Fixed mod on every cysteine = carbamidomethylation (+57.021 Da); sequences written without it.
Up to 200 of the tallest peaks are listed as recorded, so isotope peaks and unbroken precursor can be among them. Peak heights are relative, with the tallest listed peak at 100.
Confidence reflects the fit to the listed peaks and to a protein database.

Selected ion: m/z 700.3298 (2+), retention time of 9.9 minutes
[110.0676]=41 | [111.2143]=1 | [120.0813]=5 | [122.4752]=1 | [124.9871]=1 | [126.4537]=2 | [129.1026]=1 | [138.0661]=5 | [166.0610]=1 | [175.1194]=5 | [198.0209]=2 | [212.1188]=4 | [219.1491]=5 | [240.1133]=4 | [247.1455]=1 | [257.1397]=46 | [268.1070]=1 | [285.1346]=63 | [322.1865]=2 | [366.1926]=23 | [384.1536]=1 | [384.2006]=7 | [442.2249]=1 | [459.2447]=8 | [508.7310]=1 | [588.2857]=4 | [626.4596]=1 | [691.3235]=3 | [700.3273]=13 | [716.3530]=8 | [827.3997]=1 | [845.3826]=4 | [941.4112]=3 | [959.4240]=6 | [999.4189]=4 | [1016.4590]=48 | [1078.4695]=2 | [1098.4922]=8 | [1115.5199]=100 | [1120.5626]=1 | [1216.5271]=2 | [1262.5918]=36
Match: HFVGNEQEHFR (confident)
Calculated mass: 1398.6429 Da
Mass error: +1.5 ppm
Share of listed intensity explained: 86%
Bonds covered: 10 of 10
From protein: Beta-glucosidase cel3A (SMACR_04515, A0A8S8ZR20)
Taxon: Sordaria macrospora
Order not fixed by the main ion series: none
Peak identities: 1115.5199 is y9 | 285.1346 is b2 | 1016.4590 is y8 | 257.1397 is a2 | 1262.5918 is y10 | 366.1926 is b3-H2O | 700.3273 is precursor++ | 1098.4922 is y9-NH3 | 716.3530 is y5 | 459.2447 is y3 | 384.2006 is b3 | 959.4240 is y7 | 120.0813 is imm(F) | 219.1491 is int. FV-CO | 175.1194 is y1 | 845.3826 is y6 | 999.4189 is y8-NH3 | 588.2857 is y4 | 691.3235 is precursor-H2O++ | 941.4112 is b8 | 322.1865 is y2 | 1078.4695 is b9 | 508.7310 is y8++ | 442.2249 is y3-NH3 | 247.1455 is int. FV

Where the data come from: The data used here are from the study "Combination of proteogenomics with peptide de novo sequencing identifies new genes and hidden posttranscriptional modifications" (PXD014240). Organism of origin: Sordaria macrospora. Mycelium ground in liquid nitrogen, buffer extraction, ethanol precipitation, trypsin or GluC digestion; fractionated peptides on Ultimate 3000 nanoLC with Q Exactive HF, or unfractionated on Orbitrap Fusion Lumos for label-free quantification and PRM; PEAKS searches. Sample conditions: strain: R19027 (wild type); genotype: wild type; genome: PRJNA391581; material: mycelium; time: 7 days; medium: BMM liquid medium; method: trypsin digestion, pH 8. The proteins underwent trypsin digestion.